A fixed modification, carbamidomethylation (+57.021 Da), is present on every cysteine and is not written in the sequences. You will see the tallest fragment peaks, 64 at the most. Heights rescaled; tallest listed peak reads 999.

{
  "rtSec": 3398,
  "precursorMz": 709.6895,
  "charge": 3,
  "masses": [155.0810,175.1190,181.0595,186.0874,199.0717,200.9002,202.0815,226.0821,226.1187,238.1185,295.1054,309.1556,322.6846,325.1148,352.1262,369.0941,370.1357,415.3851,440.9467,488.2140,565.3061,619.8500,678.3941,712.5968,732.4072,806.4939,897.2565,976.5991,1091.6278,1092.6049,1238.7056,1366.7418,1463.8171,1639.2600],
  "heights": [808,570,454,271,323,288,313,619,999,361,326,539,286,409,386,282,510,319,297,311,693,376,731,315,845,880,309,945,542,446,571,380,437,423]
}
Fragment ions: 175.1190 is y_1 +R; 565.3061 is y_4 +NYL; 678.3941 is y_5 +L; 806.4939 is y_6 +K; 976.5991 is y_8 +GL; 1091.6278 is y_9 +D; 1238.7056 is y_10 +F; 619.8500 is y_10(2+); 1366.7418 is y_12 +GA; 1463.8171 is y_13 +P; 732.4072 is y_13(2+); 226.0821 is b_2-18; 370.1357 is b_4-18; 155.0810 is PG internal; 202.0815 is NS internal; 226.1187 is PGA internal; 488.2140 is PGAFD internal
Ranked matches: {"ENSGFEPGAFDGLKLNYLR": "99%"}
Calculated mass: 2126.0433 Da; Share of listed intensity explained: 64%; Cleavages seen: 9 of 18; From protein: Biglycan (Bgn, P47853); Residues: 197-215; Cleavage: one end was not made by the enzyme

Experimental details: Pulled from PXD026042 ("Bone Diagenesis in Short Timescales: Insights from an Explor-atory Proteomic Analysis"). Sample origin: Rattus rattus. Bone decalcified in 10% formic acid; the insoluble pellet was extracted with guanidine hydrochloride, buffer-exchanged, reduced, alkylated, trypsin-digested and C18-desalted; nanoLC-MS/MS on a Q Exactive Plus with a top-10 DDA method. The sample: material: limb bone; extract: acid-insoluble guanidine hydrochloride extract. Digested with trypsin.